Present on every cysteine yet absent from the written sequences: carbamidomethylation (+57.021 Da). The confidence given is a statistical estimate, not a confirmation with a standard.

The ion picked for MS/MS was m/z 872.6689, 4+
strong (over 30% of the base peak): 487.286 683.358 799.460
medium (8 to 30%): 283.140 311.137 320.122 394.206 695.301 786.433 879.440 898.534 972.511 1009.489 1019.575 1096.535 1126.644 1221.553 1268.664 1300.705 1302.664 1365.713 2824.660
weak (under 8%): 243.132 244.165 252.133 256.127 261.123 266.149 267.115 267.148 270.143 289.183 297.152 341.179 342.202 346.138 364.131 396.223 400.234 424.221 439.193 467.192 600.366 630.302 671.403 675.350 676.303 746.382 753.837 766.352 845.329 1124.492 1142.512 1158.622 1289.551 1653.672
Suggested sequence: FGDFFGSSPTVM[Oxidation]FSEIAAAGSPPAQWDALPTAAK
ID confidence: 90%
Modifications: oxidation on M12 | Calculated mass: 3486.6442 Da | Precursor mass error: +0.7 ppm | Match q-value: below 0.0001 | Organism: Phaeocystis antarctica | Neutral mass: 3486.646 Da | Order not fixed by the main ion series: F1-D3, F5-V11, F13-S21, P23-Q25, P30-T31, A32-K34
Assignments: 243.132 is EI internal | 252.133 is PTA-H2O internal | 266.149 is PPA internal | 270.143 is PTA internal | 289.183 is y3+ | 297.152 is PAQ internal | 320.122 is b3+ | 341.179 is PTAA internal | 394.206 is PPAQ internal | 439.193 is a4+ | 467.192 is b4+ | 487.286 is y5+ | 600.366 is y6+ | 671.403 is y7+ | 683.358 is y13++ | 746.382 is y15-H2O++ | 786.433 is y8+ | 972.511 is y9+ | 1124.492 is b11-H2O+ | 1142.512 is b11+ | 1268.664 is y12+ | 1289.551 is b12+ | 1365.713 is y13+

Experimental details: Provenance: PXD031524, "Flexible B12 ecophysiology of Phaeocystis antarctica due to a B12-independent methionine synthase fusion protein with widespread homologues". Sample species: Phaeocystis antarctica. Digestion: trypsin. For these measurements the instrument was Q Exactive.